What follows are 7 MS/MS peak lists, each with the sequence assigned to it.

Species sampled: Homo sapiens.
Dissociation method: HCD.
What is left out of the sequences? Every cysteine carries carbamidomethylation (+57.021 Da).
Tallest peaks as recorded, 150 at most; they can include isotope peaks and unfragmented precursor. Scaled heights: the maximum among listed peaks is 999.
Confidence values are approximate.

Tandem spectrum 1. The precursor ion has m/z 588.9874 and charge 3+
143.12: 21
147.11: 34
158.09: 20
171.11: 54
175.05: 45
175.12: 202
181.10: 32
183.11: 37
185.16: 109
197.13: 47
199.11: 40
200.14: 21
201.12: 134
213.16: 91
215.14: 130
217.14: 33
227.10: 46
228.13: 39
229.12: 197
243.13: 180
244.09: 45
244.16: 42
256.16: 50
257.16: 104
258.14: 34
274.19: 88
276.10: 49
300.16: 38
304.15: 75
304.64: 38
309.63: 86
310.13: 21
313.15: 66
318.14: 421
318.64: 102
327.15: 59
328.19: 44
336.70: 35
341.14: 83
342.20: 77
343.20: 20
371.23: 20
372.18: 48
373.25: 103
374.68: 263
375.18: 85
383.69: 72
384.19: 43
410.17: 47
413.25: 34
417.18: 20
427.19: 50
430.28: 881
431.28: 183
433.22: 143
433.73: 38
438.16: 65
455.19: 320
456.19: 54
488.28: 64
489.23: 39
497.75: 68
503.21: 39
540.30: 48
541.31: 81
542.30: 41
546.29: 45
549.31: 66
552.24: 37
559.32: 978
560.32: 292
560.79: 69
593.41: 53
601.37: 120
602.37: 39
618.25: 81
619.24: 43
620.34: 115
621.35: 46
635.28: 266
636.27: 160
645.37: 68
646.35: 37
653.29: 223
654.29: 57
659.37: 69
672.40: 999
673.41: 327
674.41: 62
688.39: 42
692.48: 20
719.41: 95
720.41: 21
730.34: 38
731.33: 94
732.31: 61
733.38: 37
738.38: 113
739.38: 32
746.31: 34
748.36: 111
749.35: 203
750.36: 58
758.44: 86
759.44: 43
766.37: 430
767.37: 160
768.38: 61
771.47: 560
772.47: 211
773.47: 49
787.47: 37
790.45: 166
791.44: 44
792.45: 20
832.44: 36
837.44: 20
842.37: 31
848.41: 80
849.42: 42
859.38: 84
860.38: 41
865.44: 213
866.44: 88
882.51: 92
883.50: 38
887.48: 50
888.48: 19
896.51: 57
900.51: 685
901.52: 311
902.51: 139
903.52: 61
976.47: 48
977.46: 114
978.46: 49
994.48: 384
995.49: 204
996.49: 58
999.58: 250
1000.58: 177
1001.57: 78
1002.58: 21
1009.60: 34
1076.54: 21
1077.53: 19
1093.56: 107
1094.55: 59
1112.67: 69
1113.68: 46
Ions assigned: y1 (175.12), y2 (274.19), y3 (373.25), y4 (430.28), y5 (559.32), y6 (672.40), y6^2 (336.70), y7 (771.47), y8 (900.51), y9 (999.58), y10 (1112.67), b2 (227.10), b3 (341.14), b4 (455.19), b5 (552.24), b6 (653.29), b7 (766.37), b8 (865.44), b9 (994.48), b10 (1093.56), y1-17 (158.09), y2-17 (257.16), y4-17 (413.25), y5-18 (541.31), y8-18 (882.51), b4-17 (438.16), b6-18 (635.28), b7-18 (748.36), b7-17 (749.35), b8-17 (848.41), b9-18 (976.47), b9-17 (977.46), a2 (199.11), a3 (313.15), a4 (427.19), a7 (738.38), a8 (837.44), internal-LV-28 (185.16), internal-TL-18 (197.13), internal-VE-28 (201.12), internal-LV (213.16), internal-TL (215.14), internal-VE (229.12), internal-LE (243.13), internal-EN (244.09), internal-GVV (256.16), internal-LEG (300.16), internal-VEV (328.19), internal-LVE (342.20), internal-PTLVE (540.30), y4 13C (431.28), b4 13C (456.19), y5 13C (560.32), b6 13C (654.29), y6 13C (673.41), y6 13C2 (674.41), a7 13C (739.38), b7-17 13C (750.36), b7 13C (767.37), b7 13C2 (768.38), y7 13C (772.47), y7 13C2 (773.47), b8-17 13C (849.42), b8 13C (866.44), y8 13C (901.52), b9-17 13C (978.46), b9 13C (995.49), b9 13C2 (996.49), y9 13C (1000.58), b10 13C (1094.55), y10 13C (1113.68)
Likeliest peptide: PENNPTLVEVLEGVVR, confident, 99%
Chemical formula: C77H129N21O26
Matched intensity: 71%
Measured neutral mass: 1763.940 Da

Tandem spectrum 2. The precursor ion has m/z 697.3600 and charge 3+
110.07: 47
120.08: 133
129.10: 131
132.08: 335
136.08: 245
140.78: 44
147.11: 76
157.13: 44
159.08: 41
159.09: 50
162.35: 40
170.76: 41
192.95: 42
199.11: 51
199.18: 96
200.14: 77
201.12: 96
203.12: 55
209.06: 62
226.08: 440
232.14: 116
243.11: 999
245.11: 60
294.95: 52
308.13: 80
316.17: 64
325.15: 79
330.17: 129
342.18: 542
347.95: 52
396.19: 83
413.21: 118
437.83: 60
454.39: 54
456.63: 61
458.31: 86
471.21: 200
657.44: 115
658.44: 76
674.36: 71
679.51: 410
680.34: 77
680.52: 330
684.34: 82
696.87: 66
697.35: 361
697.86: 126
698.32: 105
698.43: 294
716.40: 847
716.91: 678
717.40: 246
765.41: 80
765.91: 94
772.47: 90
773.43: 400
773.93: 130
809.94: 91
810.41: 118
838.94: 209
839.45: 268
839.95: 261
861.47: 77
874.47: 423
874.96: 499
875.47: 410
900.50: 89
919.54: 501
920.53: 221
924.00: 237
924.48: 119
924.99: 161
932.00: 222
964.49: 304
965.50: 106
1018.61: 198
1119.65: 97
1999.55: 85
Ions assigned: y4 (458.31), y6 (657.44), y7 (772.47), y8 (919.54), y9 (1018.61), y10 (1119.65), y13^2 (716.40), y14^2 (773.43), y15^2 (838.94), y16^2 (874.47), y17^2 (924.00), b2 (243.11), b3 (342.18), b4 (413.21), b2-17 (226.08), b3-17 (325.15), b4-17 (396.19), internal-PT (199.11), internal-AK (200.14), internal-TV (201.12), immonium F (120.08), y6 13C (658.44), y13^2 13C (716.91), y14^2 13C (773.93), y15^2 13C (839.45), y15^2 13C2 (839.95), y8 13C (920.53)
Likeliest peptide: NQVAMNPTNTVFDAKRLIG via the M+1 peak, probable, 85%; alternatively none of these, unlikely, 15%
Chemical formula: C90H149N27O28S
Matched intensity: 52%
Measured neutral mass: 2089.058 Da (M+1 peak)

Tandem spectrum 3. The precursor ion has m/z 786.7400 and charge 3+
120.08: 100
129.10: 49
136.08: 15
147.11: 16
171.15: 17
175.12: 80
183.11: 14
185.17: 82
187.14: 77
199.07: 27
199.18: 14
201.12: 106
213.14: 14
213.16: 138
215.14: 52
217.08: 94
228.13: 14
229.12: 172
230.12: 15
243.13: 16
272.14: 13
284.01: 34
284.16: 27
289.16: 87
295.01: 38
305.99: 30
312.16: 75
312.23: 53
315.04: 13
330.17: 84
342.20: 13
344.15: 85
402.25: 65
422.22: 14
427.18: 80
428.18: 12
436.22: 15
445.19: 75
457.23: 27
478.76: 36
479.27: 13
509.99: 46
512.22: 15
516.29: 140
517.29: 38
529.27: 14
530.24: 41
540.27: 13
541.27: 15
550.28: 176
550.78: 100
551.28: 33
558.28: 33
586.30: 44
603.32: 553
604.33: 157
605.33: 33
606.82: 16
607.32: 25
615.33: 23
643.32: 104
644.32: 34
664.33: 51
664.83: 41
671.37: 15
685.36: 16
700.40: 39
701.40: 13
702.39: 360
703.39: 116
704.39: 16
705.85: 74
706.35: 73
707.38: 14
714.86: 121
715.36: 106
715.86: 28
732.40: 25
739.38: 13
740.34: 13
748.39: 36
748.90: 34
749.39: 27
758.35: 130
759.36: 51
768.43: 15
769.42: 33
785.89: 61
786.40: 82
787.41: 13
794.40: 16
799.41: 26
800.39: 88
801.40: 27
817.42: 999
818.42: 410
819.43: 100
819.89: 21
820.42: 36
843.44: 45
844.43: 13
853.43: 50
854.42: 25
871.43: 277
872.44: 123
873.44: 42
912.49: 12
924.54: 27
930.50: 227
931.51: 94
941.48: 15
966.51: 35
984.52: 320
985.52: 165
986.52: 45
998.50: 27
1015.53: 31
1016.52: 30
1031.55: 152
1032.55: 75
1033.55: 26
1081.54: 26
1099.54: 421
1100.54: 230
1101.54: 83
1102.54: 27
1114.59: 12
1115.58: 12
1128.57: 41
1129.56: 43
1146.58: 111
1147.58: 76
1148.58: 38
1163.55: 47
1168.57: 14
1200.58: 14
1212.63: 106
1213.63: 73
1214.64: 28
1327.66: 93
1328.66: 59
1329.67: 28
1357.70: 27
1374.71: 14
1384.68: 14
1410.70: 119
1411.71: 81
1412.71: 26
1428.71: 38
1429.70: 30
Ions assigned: y1 (175.12), y2 (289.16), y3 (402.25), y4 (516.29), y5 (603.32), y6 (702.39), y7 (817.42), y8 (930.50), y9 (1031.55), y10 (1146.58), b5 (530.24), b6 (643.32), b7 (758.35), b8 (871.43), b8^2 (436.22), b9 (984.52), b10 (1099.54), b10^2 (550.28), b11 (1212.63), b11^2 (606.82), b12 (1327.66), b12^2 (664.33), b13 (1428.71), b13^2 (714.86), y2-17 (272.14), y5-17 (586.30), y6-17 (685.36), y7-18 (799.41), y7-17 (800.39), y8-18 (912.49), y10-18 (1128.57), b5-18 (512.22), b7-18 (740.34), b8-18 (853.43), b9-18 (966.51), b10-18 (1081.54), b10-18^2 (541.27), b13-18 (1410.70), b13-18^2 (705.85), a8 (843.44), internal-TI-28 (187.14), internal-DT-18 (199.07), internal-ID-28 (201.12), internal-TI (215.14), internal-DT (217.08), internal-NL (228.13), internal-ID (229.12), internal-LDT-18 (312.16), internal-LDT (330.17), internal-IDL (342.20), internal-DLD (344.15), internal-DLDT (445.19), internal-DLID (457.23), immonium F (120.08), internal-ID 13C (230.12), y4 13C (517.29), b10^2 13C (550.78), b10^2 13C2 (551.28), y5 13C (604.33), y5 13C2 (605.33), b6 13C (644.32), b12^2 13C (664.83), y6 13C (703.39), y6 13C2 (704.39), b13-18^2 13C (706.35), b13^2 13C (715.36), b13^2 13C2 (715.86), b7 13C (759.36), y7-17 13C (801.40), y7 13C (818.42), y7 13C2 (819.43), a8 13C (844.43), b8 13C (872.44), b8 13C2 (873.44), y8 13C (931.51), b9 13C (985.52), b9 13C2 (986.52), y9 13C (1032.55), y9 13C2 (1033.55), b10 13C (1100.54), b10 13C2 (1101.54), b10 13C3 (1102.54), y10-18 13C (1129.56), y10 13C (1147.58), y10 13C2 (1148.58), b11 13C (1213.63), b11 13C2 (1214.64), b12 13C (1328.66), b12 13C2 (1329.67), b13-18 13C (1411.71), b13-18 13C2 (1412.71), b13 13C (1429.70)
Likeliest peptide: TGFSHIDLIDLDTIDVSNLNR, confident, 99%
Chemical formula: C102H164N28O36
Matched intensity: 84%
Measured neutral mass: 2357.198 Da

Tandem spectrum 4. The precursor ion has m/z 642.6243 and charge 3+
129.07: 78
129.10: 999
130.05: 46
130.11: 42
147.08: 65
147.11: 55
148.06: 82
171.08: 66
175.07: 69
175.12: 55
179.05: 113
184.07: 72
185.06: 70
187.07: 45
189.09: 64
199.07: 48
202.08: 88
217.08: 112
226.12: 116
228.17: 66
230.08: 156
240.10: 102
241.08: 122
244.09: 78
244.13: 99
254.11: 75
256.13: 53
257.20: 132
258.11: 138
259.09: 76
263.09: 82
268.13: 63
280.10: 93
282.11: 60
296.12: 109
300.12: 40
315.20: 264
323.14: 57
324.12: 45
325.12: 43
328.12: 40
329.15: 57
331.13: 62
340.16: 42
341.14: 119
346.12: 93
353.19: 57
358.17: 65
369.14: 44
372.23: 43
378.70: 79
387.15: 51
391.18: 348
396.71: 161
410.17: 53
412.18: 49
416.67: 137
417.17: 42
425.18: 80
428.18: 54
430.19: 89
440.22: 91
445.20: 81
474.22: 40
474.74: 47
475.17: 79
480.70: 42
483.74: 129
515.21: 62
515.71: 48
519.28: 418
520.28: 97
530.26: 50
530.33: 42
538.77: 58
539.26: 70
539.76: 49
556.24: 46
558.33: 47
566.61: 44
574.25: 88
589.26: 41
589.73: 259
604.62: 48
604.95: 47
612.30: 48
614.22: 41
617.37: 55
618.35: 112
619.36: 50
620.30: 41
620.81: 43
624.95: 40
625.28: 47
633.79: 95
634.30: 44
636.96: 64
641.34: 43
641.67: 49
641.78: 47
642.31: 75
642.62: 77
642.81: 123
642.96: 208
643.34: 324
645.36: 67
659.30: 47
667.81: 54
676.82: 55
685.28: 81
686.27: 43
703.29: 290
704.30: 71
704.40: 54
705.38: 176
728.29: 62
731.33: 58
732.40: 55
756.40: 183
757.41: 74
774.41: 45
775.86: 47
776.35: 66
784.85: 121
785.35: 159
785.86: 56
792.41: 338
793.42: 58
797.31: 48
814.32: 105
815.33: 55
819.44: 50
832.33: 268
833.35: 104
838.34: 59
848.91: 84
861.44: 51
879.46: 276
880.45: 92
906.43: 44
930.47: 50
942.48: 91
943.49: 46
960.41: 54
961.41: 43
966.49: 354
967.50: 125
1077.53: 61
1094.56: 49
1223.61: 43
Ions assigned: y1 (148.06), y2 (263.09), y3 (391.18), y4 (519.28), y5 (618.35), y6 (705.38), y6^2 (353.19), y7 (792.41), y7^2 (396.71), y8^2 (440.22), y9^2 (483.74), y11^2 (612.30), y12^2 (676.82), y14^2 (784.85), b2 (230.08), b3 (358.17), b4 (445.20), b5 (574.25), b6 (703.29), b7 (832.33), b7^2 (416.67), b8^2 (480.70), b13^2 (704.30), y1-18 (130.05), y9-18^2 (474.74), y10-18^2 (538.77), y10-17^2 (539.26), y12-18^2 (667.81), b3-18 (340.16), b3-17 (341.14), b3-17^2 (171.08), b4-17 (428.18), b5-18 (556.24), b6-18 (685.28), b7-18 (814.32), b9-18^2 (515.21), a2 (202.08), parent^3 (642.62), internal-SS-28 (147.08), internal-SS (175.07), internal-SE-28 (189.09), internal-SE-18 (199.07), internal-SE (217.08), internal-VK (228.17), internal-EQ-18 (240.10), internal-EE-18 (241.08), internal-DK (244.13), internal-KK (257.20), internal-EQ (258.11), internal-EE (259.09), internal-SVK (315.20), internal-SEE-18 (328.12), internal-SEE (346.12), internal-EEQ-18 (369.14), internal-KKD (372.23), internal-EEQ (387.15), internal-KSEE (474.22), internal-SEEE (475.17), b7^2 13C (417.17), y4 13C (520.28), y10-17^2 13C (539.76), y14^2 13C (785.35), b7-18 13C (815.33)
Likeliest peptide: NDKSEEEQSSSSVKKDE, confident, 99%
Chemical formula: C75H124N22O37
Matched intensity: 47%
Measured neutral mass: 1924.851 Da

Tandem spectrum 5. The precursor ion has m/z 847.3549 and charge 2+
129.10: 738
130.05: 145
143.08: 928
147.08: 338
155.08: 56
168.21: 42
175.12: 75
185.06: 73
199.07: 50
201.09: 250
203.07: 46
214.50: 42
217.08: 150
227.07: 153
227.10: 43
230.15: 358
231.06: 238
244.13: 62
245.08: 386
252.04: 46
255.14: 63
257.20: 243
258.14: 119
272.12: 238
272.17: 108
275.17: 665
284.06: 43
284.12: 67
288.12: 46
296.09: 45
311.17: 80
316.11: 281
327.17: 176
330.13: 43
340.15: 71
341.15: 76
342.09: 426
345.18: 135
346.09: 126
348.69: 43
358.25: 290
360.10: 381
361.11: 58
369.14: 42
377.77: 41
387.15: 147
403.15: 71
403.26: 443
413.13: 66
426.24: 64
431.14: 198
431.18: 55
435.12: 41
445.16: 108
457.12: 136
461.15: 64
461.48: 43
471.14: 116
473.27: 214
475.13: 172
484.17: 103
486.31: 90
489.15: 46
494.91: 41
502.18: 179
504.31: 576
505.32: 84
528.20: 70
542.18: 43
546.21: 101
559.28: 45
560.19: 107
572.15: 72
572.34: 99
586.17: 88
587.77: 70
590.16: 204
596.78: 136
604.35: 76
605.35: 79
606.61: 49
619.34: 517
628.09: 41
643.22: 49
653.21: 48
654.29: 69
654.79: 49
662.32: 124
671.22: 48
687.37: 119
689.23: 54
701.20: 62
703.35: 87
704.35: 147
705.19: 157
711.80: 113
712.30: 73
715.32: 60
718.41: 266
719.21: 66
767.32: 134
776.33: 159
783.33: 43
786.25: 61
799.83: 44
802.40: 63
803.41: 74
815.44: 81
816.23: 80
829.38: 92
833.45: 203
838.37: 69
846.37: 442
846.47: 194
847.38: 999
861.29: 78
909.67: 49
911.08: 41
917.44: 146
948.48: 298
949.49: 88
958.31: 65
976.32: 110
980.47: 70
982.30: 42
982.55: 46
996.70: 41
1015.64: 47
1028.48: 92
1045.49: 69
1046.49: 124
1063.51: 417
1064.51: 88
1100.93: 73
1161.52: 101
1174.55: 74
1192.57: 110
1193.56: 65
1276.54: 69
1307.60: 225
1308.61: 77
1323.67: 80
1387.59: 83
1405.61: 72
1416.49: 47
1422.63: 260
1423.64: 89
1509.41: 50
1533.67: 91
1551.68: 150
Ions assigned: y1 (147.08), y2 (275.17), y3 (403.26), y4 (504.31), y5 (619.34), y6 (718.41), y7 (833.45), y10^2 (596.78), y11^2 (654.29), y12^2 (711.80), y13^2 (776.33), b2 (143.08), b3 (272.12), b4 (387.15), b5 (502.18), b8 (861.29), b9 (976.32), y1-17 (130.05), y2-17 (258.14), y4-18 (486.31), y7-18 (815.44), y9-18 (1045.49), y10-18^2 (587.77), y13-18^2 (767.32), b4-18 (369.14), b5-18 (484.17), b9-18 (958.31), a3 (244.13), parent-18^2 (838.37), internal-AED (316.11), internal-DTK-18 (327.17), internal-DDV (330.13), internal-EDD-18 (342.09), internal-DTK (345.18), internal-DDD (346.09), internal-TKK (358.25), internal-EDD (360.10), internal-AEDD (431.14), internal-DVDT (431.18), internal-DDDV (445.16), internal-DTKK (473.27), internal-DDED (475.13), internal-EDDE (489.15), y4 13C (505.32), y11^2 13C (654.79), y12^2 13C (712.30)
Likeliest peptide: AAEDDEDDDVDTKKQ, confident, 99%
Chemical formula: C66H104N18O34
Matched intensity: 43%
Measured neutral mass: 1692.695 Da

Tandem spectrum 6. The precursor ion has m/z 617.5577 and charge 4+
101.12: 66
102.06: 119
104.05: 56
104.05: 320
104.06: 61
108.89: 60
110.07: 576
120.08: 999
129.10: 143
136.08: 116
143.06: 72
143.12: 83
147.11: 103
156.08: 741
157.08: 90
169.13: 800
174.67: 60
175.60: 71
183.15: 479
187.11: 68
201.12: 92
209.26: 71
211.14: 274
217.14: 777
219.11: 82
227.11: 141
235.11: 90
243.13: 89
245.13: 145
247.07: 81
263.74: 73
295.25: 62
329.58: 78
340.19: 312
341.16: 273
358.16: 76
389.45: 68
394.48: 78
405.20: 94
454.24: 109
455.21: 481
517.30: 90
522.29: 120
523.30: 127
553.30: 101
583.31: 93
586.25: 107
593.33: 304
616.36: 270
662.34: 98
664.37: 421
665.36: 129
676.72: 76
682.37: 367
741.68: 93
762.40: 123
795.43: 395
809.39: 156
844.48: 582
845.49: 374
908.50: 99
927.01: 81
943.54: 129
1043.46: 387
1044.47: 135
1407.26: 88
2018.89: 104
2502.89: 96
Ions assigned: y1 (156.08), y2 (227.11), y3 (341.16), y4 (454.24), y5 (553.30), y7 (795.43), y9^2 (523.30), y13^2 (762.40), y19^3 (741.68), b2 (245.13), y4-17^2 (219.11), a2 (217.14), internal-PLE (340.19), internal-LED (358.16), internal-PLED (455.21), immonium E (102.06), immonium M (104.05), immonium H (110.07), immonium F (120.08), y1 13C (157.08)
Likeliest peptide: IMPLEDMNEFTTHILEVINAH, probable, 90%
Chemical formula: C109H171N27O34S2
Matched intensity: 44%
Measured neutral mass: 2466.202 Da

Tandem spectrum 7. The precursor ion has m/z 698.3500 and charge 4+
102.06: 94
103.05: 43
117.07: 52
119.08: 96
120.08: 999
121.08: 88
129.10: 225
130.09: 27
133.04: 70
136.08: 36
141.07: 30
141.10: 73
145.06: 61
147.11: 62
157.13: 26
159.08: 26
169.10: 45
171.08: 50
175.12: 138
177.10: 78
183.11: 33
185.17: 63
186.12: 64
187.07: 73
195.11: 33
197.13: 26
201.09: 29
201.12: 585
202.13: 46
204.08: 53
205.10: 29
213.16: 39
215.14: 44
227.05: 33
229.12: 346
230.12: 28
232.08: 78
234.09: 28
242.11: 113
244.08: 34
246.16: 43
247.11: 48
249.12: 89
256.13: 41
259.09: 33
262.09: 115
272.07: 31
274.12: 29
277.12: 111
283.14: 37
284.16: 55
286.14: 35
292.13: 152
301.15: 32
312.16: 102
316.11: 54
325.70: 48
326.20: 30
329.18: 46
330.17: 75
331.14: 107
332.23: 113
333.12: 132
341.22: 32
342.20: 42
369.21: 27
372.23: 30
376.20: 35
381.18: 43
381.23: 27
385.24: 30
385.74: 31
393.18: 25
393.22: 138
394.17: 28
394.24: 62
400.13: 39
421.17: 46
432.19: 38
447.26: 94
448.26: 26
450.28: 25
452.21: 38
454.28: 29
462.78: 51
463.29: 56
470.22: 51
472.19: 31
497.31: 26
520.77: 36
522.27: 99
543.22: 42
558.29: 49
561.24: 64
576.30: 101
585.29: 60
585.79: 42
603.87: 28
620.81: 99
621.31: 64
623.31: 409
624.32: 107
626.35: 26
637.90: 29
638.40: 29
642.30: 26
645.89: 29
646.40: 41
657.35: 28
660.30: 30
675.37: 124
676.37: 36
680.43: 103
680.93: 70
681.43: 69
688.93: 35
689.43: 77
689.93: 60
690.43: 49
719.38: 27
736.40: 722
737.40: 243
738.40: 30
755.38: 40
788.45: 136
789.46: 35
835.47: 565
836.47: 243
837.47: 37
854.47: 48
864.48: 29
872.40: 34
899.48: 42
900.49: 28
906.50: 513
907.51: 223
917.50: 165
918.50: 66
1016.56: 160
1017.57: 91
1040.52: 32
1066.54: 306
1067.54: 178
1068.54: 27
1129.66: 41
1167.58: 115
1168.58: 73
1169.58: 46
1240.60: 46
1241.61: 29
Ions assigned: y1 (175.12), y2 (246.16), y3 (393.22), y4 (522.27), y5 (623.31), y6 (736.40), y7 (835.47), y8 (906.50), y9 (1066.54), y10 (1167.58), y3-17 (376.20), y6-17 (719.38), internal-VI-28 (185.17), internal-PV (197.13), internal-DL-28 (201.12), internal-CA-28 (204.08), internal-VI (213.16), internal-LT (215.14), internal-DL (229.12), internal-CA (232.08), internal-TC-28 (234.09), internal-TC-18 (244.08), internal-EF-28 (249.12), internal-TC (262.09), internal-EF (277.12), internal-DLT-18 (312.16), internal-DLT (330.17), internal-CAV (331.14), internal-TCA (333.12), internal-TCAV (432.19), immonium E (102.06), immonium F (120.08), immonium C(cam) (133.04), immonium Y (136.08), immonium F 13C (121.08), internal-DL-28 13C (202.13), internal-DL 13C (230.12), y5 13C (624.32), y6 13C (737.40), y7 13C (836.47), y7 13C2 (837.47), y8 13C (907.51), y9 13C (1067.54), y9 13C2 (1068.54), y10 13C (1168.58), y10 13C2 (1169.58)
Likeliest peptide: VFYNPVQEFNRDLTCAVITEFAR via the M+1 peak, probable, 90%
Chemical formula: C126H189N33O37S
Matched intensity: 59%
Measured neutral mass: 2789.371 Da (M+1 peak)